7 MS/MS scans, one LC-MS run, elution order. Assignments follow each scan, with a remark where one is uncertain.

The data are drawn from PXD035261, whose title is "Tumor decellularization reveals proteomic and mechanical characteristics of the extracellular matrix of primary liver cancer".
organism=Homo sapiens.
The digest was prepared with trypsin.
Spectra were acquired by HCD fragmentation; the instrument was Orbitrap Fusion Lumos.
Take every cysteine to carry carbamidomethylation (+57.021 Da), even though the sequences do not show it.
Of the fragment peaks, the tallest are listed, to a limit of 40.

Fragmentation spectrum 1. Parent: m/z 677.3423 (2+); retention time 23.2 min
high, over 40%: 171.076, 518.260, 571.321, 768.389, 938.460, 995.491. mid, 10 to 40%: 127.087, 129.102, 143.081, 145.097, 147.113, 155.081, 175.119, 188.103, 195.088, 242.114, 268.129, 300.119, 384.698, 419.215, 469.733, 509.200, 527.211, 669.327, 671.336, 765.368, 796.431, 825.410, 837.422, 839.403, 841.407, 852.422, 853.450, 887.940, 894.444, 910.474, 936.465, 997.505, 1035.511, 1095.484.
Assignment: no peptide assigned

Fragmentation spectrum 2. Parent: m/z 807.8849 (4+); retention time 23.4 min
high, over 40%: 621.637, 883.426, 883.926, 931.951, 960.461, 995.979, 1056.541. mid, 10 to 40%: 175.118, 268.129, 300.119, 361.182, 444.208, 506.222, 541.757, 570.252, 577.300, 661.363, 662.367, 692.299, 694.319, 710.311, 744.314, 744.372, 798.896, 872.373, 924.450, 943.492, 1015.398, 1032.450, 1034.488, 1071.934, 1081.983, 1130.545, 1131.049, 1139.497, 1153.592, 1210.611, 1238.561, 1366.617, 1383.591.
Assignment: no peptide assigned

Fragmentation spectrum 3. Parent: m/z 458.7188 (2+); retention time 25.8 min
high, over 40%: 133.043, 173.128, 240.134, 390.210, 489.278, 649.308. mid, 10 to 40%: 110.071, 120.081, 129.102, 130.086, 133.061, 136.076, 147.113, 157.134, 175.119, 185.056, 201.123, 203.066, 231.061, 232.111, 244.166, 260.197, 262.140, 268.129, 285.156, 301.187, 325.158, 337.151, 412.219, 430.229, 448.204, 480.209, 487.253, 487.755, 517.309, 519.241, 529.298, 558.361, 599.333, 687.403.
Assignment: no reliable match

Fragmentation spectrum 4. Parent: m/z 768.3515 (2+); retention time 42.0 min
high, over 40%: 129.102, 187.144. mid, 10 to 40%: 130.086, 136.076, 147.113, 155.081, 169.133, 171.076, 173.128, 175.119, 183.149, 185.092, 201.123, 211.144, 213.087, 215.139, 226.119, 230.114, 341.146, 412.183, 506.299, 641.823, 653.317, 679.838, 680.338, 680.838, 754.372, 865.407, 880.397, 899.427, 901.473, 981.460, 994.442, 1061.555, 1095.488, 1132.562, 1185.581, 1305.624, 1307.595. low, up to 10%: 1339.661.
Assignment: no peptide assigned

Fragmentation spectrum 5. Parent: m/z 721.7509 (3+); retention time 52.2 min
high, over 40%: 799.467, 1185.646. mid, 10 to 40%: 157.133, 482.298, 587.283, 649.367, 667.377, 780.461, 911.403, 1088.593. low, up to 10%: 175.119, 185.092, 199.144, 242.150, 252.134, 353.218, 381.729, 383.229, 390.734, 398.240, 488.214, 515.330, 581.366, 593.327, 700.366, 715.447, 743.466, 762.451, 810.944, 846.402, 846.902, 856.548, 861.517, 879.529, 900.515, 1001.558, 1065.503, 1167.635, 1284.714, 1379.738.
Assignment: QLGVPATIVVPSTTPALTIER (confident)
Monoisotopic mass: 2162.2311 Da; Precursor mass error: -0.1 ppm; Share of listed intensity explained: 71%
Marked peaks: y1 175.119 | internal-PS 185.092 | internal-VV 199.144 | b2 242.150 | internal-PATI 383.229 | b4 398.240 | internal-PATIV 482.298 | internal-PATIVV 581.366 | y11++ 593.327 | b7-H2O 649.367 | b7 667.377 | b8-H2O 762.451 | b8 780.461 | y7 799.467 | b9-H2O 861.517 | b9 879.529 | y8 900.515 | y9 1001.558 | y10 1088.593 | y11-H2O 1167.635 | y11 1185.646 | y12 1284.714

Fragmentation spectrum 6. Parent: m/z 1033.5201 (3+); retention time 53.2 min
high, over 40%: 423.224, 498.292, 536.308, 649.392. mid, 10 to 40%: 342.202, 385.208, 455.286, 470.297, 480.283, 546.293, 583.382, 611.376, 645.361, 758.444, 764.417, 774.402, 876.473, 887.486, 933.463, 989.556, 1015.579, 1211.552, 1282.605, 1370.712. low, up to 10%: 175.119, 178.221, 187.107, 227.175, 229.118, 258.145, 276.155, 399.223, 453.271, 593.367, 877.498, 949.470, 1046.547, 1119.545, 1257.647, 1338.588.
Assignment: unidentified

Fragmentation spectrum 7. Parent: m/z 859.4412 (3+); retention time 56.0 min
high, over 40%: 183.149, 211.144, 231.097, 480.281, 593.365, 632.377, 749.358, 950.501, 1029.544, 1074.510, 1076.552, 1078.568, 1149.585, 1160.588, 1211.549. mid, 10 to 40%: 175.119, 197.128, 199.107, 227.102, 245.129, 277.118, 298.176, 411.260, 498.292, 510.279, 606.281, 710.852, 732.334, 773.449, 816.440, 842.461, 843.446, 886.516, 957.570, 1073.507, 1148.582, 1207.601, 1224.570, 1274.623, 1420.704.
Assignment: QGAPGQGGGGGLSHEDTLALLEGLVSR (tentative)
Marked peaks: y1 175.119 | y2-NH3 245.129 | y7 773.449 | y9 957.570 | b25-NH3++ 1149.585 | y24++ 1160.588